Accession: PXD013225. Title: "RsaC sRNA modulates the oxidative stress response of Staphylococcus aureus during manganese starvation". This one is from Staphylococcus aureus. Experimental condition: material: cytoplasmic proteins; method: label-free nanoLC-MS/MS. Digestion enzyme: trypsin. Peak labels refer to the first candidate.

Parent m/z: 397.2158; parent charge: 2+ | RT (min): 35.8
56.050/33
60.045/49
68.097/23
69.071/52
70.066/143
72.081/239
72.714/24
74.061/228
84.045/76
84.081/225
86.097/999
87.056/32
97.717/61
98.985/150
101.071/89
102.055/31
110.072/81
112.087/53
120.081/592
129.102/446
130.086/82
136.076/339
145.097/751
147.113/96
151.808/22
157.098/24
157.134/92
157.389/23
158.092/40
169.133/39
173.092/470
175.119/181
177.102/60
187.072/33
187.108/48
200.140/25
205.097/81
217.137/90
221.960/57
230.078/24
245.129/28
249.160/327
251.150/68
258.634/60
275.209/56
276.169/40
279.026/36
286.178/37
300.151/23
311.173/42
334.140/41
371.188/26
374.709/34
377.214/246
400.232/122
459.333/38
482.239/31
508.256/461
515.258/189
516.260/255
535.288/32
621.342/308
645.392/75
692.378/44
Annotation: 175.12 [y1+ +R]; 276.17 [y2+ +T]; 377.21 [y3+ +T]; 508.26 [y4+ +M]; 621.34 [y5+ +I]; 311.17 [y5++]; 692.38 [y6+ +A]; 173.09 [b2+ +TA]; 286.18 [b3+ +I]; 158.09 [y1-NH3+]; 74.06 [a1+]; 145.10 [a2+]; 86.10 [imm L/I]; 112.09 [imm R-NH3]
Matches:
1) TAIMTTR (confidence 99%)
Bond coverage: 6 of 6
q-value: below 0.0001
Protein match: Glutamate racemase (murI, P63637)
Organism: Staphylococcus aureus